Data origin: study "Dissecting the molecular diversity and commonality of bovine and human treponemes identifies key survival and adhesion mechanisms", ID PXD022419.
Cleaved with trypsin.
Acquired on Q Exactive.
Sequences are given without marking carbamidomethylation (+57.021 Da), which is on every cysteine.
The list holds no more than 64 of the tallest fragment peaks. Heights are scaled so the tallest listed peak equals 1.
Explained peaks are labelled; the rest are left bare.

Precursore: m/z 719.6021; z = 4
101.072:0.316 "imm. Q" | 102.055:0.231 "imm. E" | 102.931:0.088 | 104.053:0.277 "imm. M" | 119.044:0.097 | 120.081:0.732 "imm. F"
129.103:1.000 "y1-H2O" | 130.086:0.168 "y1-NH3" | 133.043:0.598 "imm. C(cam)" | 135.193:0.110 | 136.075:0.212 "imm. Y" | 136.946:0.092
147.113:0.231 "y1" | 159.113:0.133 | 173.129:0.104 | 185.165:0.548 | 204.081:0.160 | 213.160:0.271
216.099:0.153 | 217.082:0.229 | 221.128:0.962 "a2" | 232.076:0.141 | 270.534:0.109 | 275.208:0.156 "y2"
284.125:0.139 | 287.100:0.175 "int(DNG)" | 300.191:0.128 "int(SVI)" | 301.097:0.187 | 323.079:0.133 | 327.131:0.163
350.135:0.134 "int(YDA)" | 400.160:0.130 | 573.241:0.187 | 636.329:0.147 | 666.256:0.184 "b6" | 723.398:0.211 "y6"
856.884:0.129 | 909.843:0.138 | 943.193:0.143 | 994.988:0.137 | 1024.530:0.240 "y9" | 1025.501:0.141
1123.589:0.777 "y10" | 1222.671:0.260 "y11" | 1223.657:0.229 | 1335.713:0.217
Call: TFDNGMICASEQSVIVVDSVYDAVKK (probable, 90%)
Chemical formula: C124H199N31O43S2
Precursor mass error: +0.5 ppm
Intensity explained: 61%
Backbone bonds with an ion: 7 of 25
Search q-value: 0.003
Neutral mass: 2874.379 Da
Order not shown by the fragments: T1-M6, I7-I15, D18-V20, Y21-V24